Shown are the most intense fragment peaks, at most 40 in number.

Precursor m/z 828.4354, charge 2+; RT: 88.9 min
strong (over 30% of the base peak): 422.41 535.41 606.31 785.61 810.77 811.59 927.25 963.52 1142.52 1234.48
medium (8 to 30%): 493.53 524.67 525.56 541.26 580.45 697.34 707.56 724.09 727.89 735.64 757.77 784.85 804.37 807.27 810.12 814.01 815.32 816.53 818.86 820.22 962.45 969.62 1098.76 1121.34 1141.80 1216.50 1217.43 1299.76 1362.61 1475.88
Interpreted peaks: y(4) 422.41 | y(5) +I 535.41 | y(6) +A 606.31 | y(7) +E 735.64 | y(9) +FS 969.62 | y(10) +E 1098.76 | y(13)++ +ISD 707.56 | b(10) 1121.34 | b(11) +I 1234.48 | b(13) +GA 1362.61 | b(14) +L 1475.88 | b(7)-H2O 816.53 | b(11)-H2O 1216.50 | b(11)-H2O isotope 1217.43
Proposed sequence: LEISDEFSEAIGALR[Label:13C(6)] (near certain)
Molecular formula: C66[13C]6H116N18O26
Precursor mass error: +3.2 ppm
Bonds covered: 9 of 14
Protein's organism: Mus musculus
Measured neutral mass: 1654.856 Da
Stretches of unproven order: L1-E2, I3-D5, F7-S8, G12-A13

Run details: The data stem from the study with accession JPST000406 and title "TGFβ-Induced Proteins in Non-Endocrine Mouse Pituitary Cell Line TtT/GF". Sample organism: Mus musculus. Experimental condition: strain: TtT/GF; material: cultured cells; silac mix: vehicle (light) and TGFβ (heavy); fraction: fraction 1. Protease: trypsin. Instrument | LTQ Orbitrap. Fragment tolerance: 0.5 m/z.